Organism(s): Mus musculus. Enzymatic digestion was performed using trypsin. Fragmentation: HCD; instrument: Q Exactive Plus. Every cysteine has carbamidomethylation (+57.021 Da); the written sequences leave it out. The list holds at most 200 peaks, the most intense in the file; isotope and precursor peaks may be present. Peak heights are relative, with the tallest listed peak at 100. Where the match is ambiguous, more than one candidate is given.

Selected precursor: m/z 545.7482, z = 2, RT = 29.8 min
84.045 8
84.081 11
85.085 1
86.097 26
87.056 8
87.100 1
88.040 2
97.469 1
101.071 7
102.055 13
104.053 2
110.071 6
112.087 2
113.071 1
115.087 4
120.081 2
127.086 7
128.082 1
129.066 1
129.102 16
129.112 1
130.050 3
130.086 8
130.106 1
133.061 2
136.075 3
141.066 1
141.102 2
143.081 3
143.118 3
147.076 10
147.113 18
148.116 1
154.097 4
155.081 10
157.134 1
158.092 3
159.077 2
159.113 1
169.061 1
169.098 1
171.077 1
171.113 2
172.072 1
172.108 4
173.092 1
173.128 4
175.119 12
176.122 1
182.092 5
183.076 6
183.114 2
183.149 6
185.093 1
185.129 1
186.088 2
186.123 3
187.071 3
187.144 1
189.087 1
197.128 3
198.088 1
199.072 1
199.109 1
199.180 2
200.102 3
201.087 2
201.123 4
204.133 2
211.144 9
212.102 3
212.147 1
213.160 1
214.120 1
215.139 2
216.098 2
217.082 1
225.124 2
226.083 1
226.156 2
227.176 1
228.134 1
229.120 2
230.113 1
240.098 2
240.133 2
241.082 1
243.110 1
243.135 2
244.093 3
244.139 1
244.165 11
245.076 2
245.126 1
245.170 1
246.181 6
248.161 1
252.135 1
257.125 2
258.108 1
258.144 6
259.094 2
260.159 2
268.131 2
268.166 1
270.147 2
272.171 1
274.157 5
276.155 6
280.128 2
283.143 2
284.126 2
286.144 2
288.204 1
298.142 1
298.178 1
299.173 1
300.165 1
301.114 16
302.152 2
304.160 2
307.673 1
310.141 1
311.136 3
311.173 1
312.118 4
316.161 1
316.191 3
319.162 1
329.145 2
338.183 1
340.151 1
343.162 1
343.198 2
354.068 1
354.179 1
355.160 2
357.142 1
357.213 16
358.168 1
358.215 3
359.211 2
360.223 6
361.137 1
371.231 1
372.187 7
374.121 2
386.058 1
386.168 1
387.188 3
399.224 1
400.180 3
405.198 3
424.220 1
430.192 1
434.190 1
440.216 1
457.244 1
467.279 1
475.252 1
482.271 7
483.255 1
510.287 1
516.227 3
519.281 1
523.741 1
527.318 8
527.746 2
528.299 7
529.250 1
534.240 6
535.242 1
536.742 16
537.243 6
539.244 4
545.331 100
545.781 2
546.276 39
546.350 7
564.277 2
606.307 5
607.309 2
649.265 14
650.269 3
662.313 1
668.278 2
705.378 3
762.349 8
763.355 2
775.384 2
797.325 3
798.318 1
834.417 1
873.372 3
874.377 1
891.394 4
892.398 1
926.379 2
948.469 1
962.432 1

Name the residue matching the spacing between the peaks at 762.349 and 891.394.
Observed 129.045, residue mass 129.043, matched to glutamate (E).

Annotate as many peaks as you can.
y1 +K: 147.113
y2 +E: 276.155
y3 +E: 405.198
y4 +E: 534.240
y5 +D: 649.265
y6 +L: 762.349
y7 +E: 891.394
y8 +A: 962.432
b2 +QA: 200.102
b3 +E: 329.145
y1-H2O: 129.102
y1-NH3: 130.086
y2-H2O: 258.144
y3-H2O: 387.188
y4-H2O: 516.227
b2-H2O: 182.092
b2-NH3: 183.076
b3-H2O: 311.136
b3-NH3: 312.118
b4-H2O: 424.220
b5-H2O: 539.244
b7-H2O: 797.325
b7-NH3: 798.318
b8-H2O: 926.379
a1: 101.071
a2: 172.108
prec-H2O^2: 536.742
internal DEE: 374.121
Imm-E-H2O: 84.045
Imm-K-NH3: 84.081
Imm-L/I: 86.097
Imm-D: 88.040
Imm-E: 102.055
Imm-K-NH3 iso1: 85.085
Imm-L/I iso1: 87.100
y1 iso1: 148.116
y4 iso1: 535.242
prec-H2O^2 iso1: 537.243
y5 iso1: 650.269
y6 iso1: 763.355
y7 iso1: 892.398

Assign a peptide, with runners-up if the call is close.
QAELDEEEK 99%